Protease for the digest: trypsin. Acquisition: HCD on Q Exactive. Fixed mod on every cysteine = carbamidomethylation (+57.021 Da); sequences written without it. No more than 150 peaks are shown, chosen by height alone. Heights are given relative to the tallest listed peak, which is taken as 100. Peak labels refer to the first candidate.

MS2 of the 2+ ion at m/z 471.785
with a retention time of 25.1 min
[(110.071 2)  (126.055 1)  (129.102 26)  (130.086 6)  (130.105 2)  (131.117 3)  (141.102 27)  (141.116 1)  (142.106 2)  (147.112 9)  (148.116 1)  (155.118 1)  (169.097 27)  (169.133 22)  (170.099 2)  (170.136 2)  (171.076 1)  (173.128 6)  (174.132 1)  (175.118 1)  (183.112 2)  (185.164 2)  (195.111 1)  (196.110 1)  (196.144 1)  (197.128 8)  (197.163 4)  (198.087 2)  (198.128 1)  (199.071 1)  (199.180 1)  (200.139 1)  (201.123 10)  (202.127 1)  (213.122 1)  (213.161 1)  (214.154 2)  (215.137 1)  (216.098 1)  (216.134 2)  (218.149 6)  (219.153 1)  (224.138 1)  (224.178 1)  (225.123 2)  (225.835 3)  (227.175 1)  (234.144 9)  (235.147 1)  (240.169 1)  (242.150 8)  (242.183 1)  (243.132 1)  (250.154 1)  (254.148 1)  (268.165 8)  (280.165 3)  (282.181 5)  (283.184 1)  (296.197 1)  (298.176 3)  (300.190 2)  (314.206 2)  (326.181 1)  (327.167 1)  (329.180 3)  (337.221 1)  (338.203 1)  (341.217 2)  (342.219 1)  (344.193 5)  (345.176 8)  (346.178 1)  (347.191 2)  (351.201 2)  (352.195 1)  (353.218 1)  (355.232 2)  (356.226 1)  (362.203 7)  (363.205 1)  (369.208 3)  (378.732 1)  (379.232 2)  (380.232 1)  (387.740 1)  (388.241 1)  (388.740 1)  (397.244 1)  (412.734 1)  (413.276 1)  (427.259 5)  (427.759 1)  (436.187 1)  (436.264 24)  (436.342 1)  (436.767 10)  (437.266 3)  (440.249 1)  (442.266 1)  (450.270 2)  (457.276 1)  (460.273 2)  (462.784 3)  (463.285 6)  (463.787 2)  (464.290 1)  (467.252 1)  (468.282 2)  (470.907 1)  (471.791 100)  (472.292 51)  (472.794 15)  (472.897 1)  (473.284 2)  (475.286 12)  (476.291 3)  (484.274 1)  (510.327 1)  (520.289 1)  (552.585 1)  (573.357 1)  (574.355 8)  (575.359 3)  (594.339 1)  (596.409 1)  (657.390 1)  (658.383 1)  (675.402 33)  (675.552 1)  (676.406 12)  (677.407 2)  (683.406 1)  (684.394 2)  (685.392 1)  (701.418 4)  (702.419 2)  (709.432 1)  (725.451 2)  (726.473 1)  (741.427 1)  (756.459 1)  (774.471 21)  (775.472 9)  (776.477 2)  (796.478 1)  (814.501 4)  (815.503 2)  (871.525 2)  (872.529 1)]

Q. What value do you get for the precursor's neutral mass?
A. Neutral mass: 941.555 Da; formula: (m/z − 1.00728) × 2.

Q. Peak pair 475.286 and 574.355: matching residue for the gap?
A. It works out to 99.069, which fits valine (V) (residue mass 99.068).

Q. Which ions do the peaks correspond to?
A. 147.11: y1 +K | 234.14: y2 +S | 362.20: y3 +Q | 475.29: y4 +I | 574.36: y5 +V | 675.40: y6 +T | 338.20: y6++ | 774.47: y7 +V | 387.74: y7++ | 871.53: y8 +P | 436.26: y8++ | 169.10: b2 +AP | 268.17: b3 +V | 369.21: b4 +T | 468.28: b5 +V | 129.10: y1-H2O | 130.09: y1-NH3 | 216.13: y2-H2O | 344.19: y3-H2O | 345.18: y3-NH3 | 457.28: y4-H2O | 657.39: y6-H2O | 756.46: y7-H2O | 378.73: y7-H2O++ | 427.26: y8-H2O++ | 250.15: b3-H2O | 351.20: b4-H2O | 450.27: b5-H2O | 141.10: a2 | 240.17: a3 | 341.22: a4 | 169.13: int PV-CO | 173.13: int VT-CO | 183.11: int VT-H2O | 185.16: int VI-CO | 197.13: int PV | 198.09: int QS-H2O | 201.12: int VT | 213.16: int VI | 214.15: int IQ-CO | 216.10: int QS | 242.15: int IQ | 280.17: int PVT-H2O | 282.18: int VTV-H2O | 296.20: int TVI-H2O | 298.18: int PVT | 300.19: int VTV | 314.21: int TVI | 329.18: int IQS | 397.24: int PVTV | 413.28: int VTVI | 442.27: int TVIQ | 510.33: int PVTVI | 130.11: y1-H2O iso1 | 142.11: a2 iso1 | 148.12: y1 iso1 | 170.10: b2 iso1 | 170.14: int PV-CO iso1 | 174.13: int VT-CO iso1 | 202.13: int VT iso1 | 235.15: y2 iso1 | 283.18: int VTV-H2O iso1 | 342.22: a4 iso1 | 346.18: y3-NH3 iso1 | 363.21: y3 iso1 | 388.24: y7++ iso1 | 388.74: y7++ iso2 | 427.76: y8-H2O++ iso1 | 436.77: y8++ iso1 | 437.27: y8++ iso2 | 476.29: y4 iso1 | 575.36: y5 iso1 | 676.41: y6 iso1 | 677.41: y6 iso2 | 775.47: y7 iso1 | 776.48: y7 iso2 | 872.53: y8 iso1

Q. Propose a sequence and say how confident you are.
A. APVTVIQSK, probability 0.99

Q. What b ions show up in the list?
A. b2, b3, b4 and b5.